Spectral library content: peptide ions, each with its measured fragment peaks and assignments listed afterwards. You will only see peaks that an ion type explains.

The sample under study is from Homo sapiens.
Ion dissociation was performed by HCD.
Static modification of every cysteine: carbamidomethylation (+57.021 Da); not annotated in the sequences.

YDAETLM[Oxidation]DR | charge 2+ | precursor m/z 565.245
moz: 136.076 I: 100 ion: immonium Y
moz: 175.119 I: 23 ion: y1
moz: 251.103 I: 35 ion: a2
moz: 279.098 I: 56 ion: b2
moz: 350.134 I: 11 ion: b3
moz: 437.181 I: 10 ion: y3
moz: 486.268 I: 8 ion: y4-64
moz: 550.266 I: 16 ion: y4
moz: 587.315 I: 20 ion: y5-64
moz: 651.314 I: 32 ion: y5
moz: 716.358 I: 16 ion: y6-64
moz: 780.356 I: 18 ion: y6
moz: 787.396 I: 35 ion: y7-64
moz: 851.395 I: 33 ion: y7
moz: 902.423 I: 19 ion: y8-64
moz: 966.421 I: 18 ion: y8
Probability correct: 0.99

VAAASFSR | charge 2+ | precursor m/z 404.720
moz: 115.087 I: 5 ion: internal AA-28
moz: 120.081 I: 3 ion: immonium F
moz: 143.082 I: 5 ion: internal AA
moz: 143.118 I: 47 ion: a2
moz: 158.092 I: 1 ion: y1-17
moz: 171.113 I: 47 ion: b2
moz: 175.119 I: 7 ion: y1
moz: 242.150 I: 13 ion: b3
moz: 262.152 I: 3 ion: y2
moz: 285.193 I: 3 ion: a4
moz: 313.186 I: 2 ion: b4
moz: 409.220 I: 6 ion: y3
moz: 496.252 I: 30 ion: y4
moz: 567.289 I: 30 ion: y5
moz: 620.315 I: 3 ion: y6-18
moz: 638.326 I: 100 ion: y6
moz: 709.363 I: 29 ion: y7
Probability correct: 0.99